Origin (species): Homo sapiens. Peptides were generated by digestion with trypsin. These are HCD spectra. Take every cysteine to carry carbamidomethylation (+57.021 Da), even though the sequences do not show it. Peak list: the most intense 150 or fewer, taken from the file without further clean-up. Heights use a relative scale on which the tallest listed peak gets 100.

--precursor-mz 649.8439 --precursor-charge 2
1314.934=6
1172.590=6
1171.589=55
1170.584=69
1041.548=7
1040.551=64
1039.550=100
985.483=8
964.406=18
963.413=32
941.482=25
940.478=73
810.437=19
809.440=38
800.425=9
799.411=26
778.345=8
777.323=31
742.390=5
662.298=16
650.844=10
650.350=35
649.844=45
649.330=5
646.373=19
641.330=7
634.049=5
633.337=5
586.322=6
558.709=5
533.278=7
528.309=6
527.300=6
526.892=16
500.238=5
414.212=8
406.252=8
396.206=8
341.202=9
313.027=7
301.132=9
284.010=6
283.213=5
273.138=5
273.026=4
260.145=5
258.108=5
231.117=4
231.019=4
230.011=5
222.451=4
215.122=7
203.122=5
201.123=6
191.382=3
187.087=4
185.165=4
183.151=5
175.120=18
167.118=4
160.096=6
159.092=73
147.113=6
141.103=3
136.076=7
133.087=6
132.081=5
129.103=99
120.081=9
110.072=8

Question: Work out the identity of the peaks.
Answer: 1039.550 y8, 940.478 y7, 1170.584 y9, 1040.551 y8+i, 1171.589 y9+i, 649.844 precursor²⁺, 809.440 y6, 650.350 precursor²⁺+i, 941.482 y7+i, 646.373 y5, 810.437 y6+i, 175.120 y1, 341.202 b3-H2O, 1041.548 y8+2i, 136.076 Imm-Y, 641.330 precursor-NH3²⁺, 1172.590 y9+2i, 260.145 b2, 203.122 MV-CO internal, 231.117 MV internal

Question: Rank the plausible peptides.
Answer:
- KMVMYLNMLR [99%]

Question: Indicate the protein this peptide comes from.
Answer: Sorting nexin-27 (SNX27, Q96L92), residues 410 to 419.